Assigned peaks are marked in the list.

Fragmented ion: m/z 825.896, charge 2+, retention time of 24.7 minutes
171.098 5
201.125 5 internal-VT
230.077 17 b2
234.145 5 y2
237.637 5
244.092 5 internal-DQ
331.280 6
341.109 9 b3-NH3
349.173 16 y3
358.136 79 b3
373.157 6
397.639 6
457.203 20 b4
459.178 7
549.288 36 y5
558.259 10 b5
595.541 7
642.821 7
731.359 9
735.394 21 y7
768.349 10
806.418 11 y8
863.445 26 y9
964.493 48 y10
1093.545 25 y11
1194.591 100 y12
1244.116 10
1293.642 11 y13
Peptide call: NDQVTETGASVSIDSK
Posterior probability: 99%
Backbone bonds with an ion: 11 of 15; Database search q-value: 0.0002

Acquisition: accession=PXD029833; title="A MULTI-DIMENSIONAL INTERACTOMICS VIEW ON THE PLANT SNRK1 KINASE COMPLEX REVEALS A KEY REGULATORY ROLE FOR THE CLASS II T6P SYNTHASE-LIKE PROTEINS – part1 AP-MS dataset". Biological source: Arabidopsis thaliana. Digestion: trypsin.